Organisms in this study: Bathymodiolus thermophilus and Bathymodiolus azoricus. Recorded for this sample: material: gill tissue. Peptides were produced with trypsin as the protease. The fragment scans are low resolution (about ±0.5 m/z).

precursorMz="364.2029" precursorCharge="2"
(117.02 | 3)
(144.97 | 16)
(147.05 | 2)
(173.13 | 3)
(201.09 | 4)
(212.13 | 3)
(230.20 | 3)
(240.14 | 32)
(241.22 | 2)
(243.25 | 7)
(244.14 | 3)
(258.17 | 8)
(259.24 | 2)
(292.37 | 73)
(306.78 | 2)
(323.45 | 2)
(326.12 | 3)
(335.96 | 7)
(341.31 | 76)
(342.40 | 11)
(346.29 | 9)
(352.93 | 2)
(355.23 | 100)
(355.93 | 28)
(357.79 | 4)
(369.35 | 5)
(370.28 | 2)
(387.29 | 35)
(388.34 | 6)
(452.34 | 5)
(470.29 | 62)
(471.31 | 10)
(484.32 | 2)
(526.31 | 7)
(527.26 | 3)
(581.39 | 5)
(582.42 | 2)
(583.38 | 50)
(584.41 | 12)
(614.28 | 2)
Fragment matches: 147.05 y1 +K | 341.31 y3 +PP | 470.29 y4 +E | 583.38 y5 +I | 292.37 y5²⁺ | 335.96 y6²⁺ +S | 144.97 b2 +GS | 258.17 b3 +I | 387.29 b4 +E | 484.32 b5 +P | 581.39 b6 +P | 452.34 y4-H2O | 240.14 b3-H2O | 369.35 b4-H2O | 117.02 a2 | 230.20 a3 | 355.23 prec-H2O²⁺ | 388.34 b4 iso1 | 471.31 y4 iso1 | 582.42 b6 iso1 | 584.41 y5 iso1
Leading candidate: GSIEPPK (prob. 0.99)
Modified residues: none | Formula: C32H54N8O11 | Calculated monoisotopic mass: 726.3912 Da | Intensity explained: 84% | Bonds covered: 6 of 6 | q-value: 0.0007 | Observed mass: 726.391 Da